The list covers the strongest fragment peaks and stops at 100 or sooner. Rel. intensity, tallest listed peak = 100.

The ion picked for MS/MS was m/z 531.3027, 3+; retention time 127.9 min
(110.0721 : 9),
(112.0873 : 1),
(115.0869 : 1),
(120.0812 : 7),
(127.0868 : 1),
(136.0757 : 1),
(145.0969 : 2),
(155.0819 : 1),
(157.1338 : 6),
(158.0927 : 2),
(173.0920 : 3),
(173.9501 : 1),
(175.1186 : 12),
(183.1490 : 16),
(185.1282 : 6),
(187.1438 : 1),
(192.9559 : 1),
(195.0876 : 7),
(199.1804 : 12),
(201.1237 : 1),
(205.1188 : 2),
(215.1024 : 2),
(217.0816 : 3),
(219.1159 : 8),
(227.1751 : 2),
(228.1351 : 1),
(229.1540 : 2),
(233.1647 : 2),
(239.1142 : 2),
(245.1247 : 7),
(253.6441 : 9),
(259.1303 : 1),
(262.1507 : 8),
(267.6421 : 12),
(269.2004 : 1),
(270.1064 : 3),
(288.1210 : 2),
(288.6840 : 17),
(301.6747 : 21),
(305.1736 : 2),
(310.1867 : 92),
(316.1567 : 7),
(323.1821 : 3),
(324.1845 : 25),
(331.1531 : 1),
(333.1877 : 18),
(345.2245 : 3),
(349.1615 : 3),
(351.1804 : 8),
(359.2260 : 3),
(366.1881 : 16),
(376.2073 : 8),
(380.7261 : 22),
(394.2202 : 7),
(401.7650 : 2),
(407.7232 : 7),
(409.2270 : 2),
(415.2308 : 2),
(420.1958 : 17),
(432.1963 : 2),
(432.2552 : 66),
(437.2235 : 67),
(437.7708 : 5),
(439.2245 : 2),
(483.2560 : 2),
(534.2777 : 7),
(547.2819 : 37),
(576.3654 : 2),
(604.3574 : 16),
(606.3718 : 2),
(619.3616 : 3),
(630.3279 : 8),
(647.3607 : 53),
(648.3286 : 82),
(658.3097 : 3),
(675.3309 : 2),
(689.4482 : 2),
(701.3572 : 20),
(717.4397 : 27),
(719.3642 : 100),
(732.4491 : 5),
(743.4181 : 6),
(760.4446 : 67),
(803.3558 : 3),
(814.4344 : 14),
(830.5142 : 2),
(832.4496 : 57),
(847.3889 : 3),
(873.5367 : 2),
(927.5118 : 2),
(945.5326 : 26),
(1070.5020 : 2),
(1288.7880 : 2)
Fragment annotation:
y1 175.12
y2 262.15
y3 333.19
y4 432.26
y5 547.28
y6 648.33
y7 719.36
y8 832.45
y9 945.53
b3 366.19
b4 437.22
b4++ 219.12
b5 534.28
b5++ 267.64
b6 647.36
b6++ 324.18
b7 760.44
b7++ 380.73
b8 873.54
y1-NH3 158.09
y2-NH3 245.12
y4-NH3 415.23
y7-H2O 701.36
y7-H2O++ 351.18
y8-H2O 814.43
y8-H2O++ 407.72
b3-NH3 349.16
b4-NH3 420.20
b5-NH3++ 259.13
b6-NH3 630.33
b7-NH3 743.42
a4 409.23
a6 619.36
a7 732.45
int(AT-CO) 145.10
int(AT-H2O) 155.08
int(IA-CO) 157.13
int(AT) 173.09
int(IA) 185.13
int(IL-CO) 199.18
int(DV) 215.10
int(TD) 217.08
int(IL) 227.18
int(ATD-H2O) 270.11
int(ATD) 288.12
H immonium 110.07
R-NH3 immonium 112.09
Likeliest peptide: [+43.0058]-HGKAPILIATDVASR [secure]
Elemental formula: C69H118N22O21
Protein's organism: Homo sapiens
Neutral mass: 1590.886 Da

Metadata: The sample material stems from Homo sapiens. Experimental condition: strain: LoVo. The enzyme used for digestion was trypsin. These are HCD spectra.